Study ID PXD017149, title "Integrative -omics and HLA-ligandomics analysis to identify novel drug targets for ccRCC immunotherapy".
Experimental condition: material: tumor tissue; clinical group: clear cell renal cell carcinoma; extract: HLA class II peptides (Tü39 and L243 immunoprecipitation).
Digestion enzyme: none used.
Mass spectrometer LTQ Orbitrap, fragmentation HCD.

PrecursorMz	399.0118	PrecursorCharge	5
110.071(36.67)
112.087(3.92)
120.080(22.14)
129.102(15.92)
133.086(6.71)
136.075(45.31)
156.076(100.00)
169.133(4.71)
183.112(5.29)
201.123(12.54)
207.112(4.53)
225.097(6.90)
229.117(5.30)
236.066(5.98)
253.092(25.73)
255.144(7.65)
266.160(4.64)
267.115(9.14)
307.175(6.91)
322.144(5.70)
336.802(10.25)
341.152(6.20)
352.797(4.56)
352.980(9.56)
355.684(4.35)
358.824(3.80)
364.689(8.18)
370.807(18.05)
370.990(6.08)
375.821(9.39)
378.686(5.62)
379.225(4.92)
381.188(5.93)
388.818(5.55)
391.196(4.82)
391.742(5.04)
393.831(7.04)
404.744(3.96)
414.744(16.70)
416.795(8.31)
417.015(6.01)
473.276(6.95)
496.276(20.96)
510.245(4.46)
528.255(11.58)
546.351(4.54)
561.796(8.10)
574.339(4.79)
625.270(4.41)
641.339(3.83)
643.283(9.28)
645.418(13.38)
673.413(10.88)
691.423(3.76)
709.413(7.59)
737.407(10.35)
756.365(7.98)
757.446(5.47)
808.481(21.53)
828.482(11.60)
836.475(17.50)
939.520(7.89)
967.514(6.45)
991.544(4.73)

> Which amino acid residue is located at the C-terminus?
Histidine (H)

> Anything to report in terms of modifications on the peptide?
No, there is none to report.

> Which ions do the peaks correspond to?
  156.076 y1 +H
  255.144 y2 +V
  757.446 y6
  379.225 y6²⁺
  828.482 y7 +A
  414.744 y7²⁺
  991.544 y8 +Y
  496.276 y8²⁺
  561.796 y9²⁺ +M
  229.117 b2 +LD
  641.339 b5 +HKF
  756.365 b6 +D
  378.686 b6²⁺
  201.123 a2
  225.097 internal DH-CO
  253.092 internal DH
  266.160 internal HK
  381.188 internal DHK
  391.196 internal KFD
  528.255 internal DHKF
  110.071 imm. H
  112.087 imm. R-NH3
  120.080 imm. F
  136.075 imm. Y

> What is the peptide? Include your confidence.
1) LDHKFDLMYAKRAFVH | high